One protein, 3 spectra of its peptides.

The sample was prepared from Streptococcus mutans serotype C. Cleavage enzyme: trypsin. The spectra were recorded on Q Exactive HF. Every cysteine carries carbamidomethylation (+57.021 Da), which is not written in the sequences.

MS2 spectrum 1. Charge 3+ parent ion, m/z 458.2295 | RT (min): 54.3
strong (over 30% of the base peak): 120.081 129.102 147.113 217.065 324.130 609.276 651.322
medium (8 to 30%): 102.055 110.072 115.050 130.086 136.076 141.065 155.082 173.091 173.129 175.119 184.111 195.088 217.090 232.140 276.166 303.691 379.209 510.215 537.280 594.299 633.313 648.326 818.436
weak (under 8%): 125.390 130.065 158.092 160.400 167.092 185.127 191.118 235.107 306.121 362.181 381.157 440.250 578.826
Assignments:
175.119 → y1 +R
232.140 → y2 +G
379.209 → y3 +F
537.280 → y5 +GT
594.299 → y6 +G
651.322 → y7 +G
195.088 → b2 +GH
324.130 → b3 +E
510.215 → b4 +W
609.276 → b5 +V
158.092 → y1-NH3
362.181 → y3-NH3
633.313 → y7-H2O
306.121 → b3-H2O
167.092 → a2
115.050 → int GG
102.055 → immonium E
110.072 → immonium H
120.081 → immonium F
Possible sequences:
1. GHEWVIGGGTFGR, 99%

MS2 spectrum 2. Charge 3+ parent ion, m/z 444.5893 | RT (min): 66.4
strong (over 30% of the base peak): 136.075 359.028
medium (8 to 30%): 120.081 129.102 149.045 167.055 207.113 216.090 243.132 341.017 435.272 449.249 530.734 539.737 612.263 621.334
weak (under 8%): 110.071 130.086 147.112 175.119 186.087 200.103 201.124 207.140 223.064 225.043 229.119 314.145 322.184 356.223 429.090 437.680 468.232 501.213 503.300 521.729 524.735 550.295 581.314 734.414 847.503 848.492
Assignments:
175.119 → y1 +R
322.184 → y2 +F
435.272 → y3 +L
550.295 → y4 +D
621.334 → y5 +A
734.414 → y6 +L
847.503 → y7 +I
243.132 → b4²⁺
356.223 → b6²⁺ +IL
449.249 → b8²⁺ +AD
468.232 → b4-NH3
581.314 → b5-NH3
120.081 → immonium F
Possible sequences:
1. RRGDILADLFR, 99%

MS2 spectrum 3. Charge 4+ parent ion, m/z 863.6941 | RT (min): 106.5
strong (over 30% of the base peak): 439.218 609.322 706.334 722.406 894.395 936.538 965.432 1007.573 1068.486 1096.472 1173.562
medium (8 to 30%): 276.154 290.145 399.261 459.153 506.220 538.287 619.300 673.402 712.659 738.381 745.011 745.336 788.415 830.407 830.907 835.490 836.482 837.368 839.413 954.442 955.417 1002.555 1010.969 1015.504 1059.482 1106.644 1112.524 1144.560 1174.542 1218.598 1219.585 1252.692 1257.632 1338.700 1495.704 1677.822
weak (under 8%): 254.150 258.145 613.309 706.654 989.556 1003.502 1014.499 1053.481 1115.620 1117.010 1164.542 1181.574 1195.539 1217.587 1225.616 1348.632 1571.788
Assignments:
276.154 → y2 +EK
439.218 → y3 +Y
538.287 → y4 +V
609.322 → y5 +A
722.406 → y6 +L
835.490 → y7 +L
936.538 → y8 +T
1007.573 → y9 +A
1106.644 → y10 +V
1053.481 → b9
1181.574 → b10 +K
1677.822 → b14
839.413 → b14²⁺
1010.969 → b17²⁺ +PMD
1068.486 → b18²⁺ +D
712.659 → b18³⁺
1117.010 → b19²⁺ +P
745.011 → b19³⁺
1173.562 → b20²⁺ +L
258.145 → y2-H2O
989.556 → y9-H2O
1164.542 → b10-NH3
830.407 → b14-H2O²⁺
830.907 → b14-NH3²⁺
1059.482 → b18-H2O²⁺
399.261 → int ATLL
459.153 → int PMDD
Possible sequences:
1. EVTLSEHEQKPHYVPMDDPLVATLLAVYEK, 99%
Looks chimeric with: IKTENPGFDAALNTVQSSQADAVMAGMSITDDR (4+), giving y2 290.145, y4 506.220, y5 619.300, y6 706.334, y8 894.395, y9 965.432, y10 1096.472, b11 1144.560, y11 1195.539

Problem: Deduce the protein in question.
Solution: Dipeptidase PepV (pepV, A0AAX1K3M4).

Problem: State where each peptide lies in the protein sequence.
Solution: RRGDILADLFR (12-22), EVTLSEHEQKPHYVPMDDPLVATLLAVYEK (374-403), GHEWVIGGGTFGR (409-421).

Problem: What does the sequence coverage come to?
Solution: 12% (54 of 468 residues).